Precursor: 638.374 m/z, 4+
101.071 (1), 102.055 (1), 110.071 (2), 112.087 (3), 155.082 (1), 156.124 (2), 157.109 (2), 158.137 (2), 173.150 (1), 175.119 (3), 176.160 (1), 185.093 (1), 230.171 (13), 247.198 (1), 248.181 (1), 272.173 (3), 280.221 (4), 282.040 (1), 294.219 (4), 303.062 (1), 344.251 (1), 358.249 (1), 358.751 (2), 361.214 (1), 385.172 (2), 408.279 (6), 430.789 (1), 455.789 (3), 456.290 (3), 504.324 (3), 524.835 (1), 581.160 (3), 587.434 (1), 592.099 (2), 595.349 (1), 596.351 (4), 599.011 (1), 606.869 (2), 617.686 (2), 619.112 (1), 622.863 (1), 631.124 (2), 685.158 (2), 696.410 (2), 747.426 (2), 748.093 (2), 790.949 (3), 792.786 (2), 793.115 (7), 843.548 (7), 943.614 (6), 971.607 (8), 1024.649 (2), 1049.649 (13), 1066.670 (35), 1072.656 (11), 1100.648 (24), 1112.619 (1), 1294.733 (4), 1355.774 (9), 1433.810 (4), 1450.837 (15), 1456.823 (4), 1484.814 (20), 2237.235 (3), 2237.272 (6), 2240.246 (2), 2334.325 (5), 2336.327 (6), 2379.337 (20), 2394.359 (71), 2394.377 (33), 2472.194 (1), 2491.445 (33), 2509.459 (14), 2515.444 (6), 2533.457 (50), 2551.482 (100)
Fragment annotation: [(175.119, "y(1) +R"), (272.173, "y(2) +P"), (1066.670, "y(7)"), (1450.837, "y(11)"), (587.434, "b(1) +(+229.16)-K(+229.16)"), (294.219, "b(1)^2"), (358.249, "b(2)^2 +Q"), (843.548, "b(3) +Q"), (971.607, "b(4) +Q"), (1100.648, "b(5) +E"), (1355.774, "b(8) +PTG"), (1484.814, "b(9) +E"), (157.109, "y(1)-H2O"), (1049.649, "y(7)-NH3"), (524.835, "y(7)-H2O^2"), (1433.810, "y(11)-NH3"), (943.614, "a(4)"), (1072.656, "a(5)"), (1456.823, "a(9)"), (385.172, "int. EPTG"), (101.071, "immonium Q"), (102.055, "immonium E"), (112.087, "immonium R-NH3"), (230.171, "whole tag")]
Proposed peptide: (+229.16)-K(+229.16)QQQEPTGEPSPK(+229.16)RPR - 99%
Modified residues: a TMT 6/10/11-plex tag on the N-terminus, a TMT 6/10/11-plex tag on K1 and a TMT 6/10/11-plex tag on K13; Calculated monoisotopic mass: 2549.4647 Da; Matched intensity: 30%; Bonds covered: 9 of 15; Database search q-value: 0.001; Source protein: High mobility group protein HMGI-C (HMGA2, P52926); Position in protein: 34-49; Protein's organism: Homo sapiens; Neutral mass: 2549.467 Da

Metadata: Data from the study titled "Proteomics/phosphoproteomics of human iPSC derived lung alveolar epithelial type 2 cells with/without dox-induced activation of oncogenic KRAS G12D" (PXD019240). Origin (species): Homo sapiens. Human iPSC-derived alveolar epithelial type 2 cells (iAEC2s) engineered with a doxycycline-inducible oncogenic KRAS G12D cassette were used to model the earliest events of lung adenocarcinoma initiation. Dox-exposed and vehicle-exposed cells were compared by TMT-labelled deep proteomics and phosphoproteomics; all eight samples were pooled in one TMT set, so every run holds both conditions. Sample details: strain: iPSC line with NKX2-1 GFP and SFTPC tdTomato reporters; material: iPSC-derived alveolar epithelial type 2 cells; genotype: doxycycline-inducible KRAS G12D in AAVS1; extract: whole proteome; tmt mix: doxycycline vs vehicle. Cleaved with trypsin. The instrument was Q Exactive HF-X. Charge deconvolution was applied to those fragments whose charge was readable.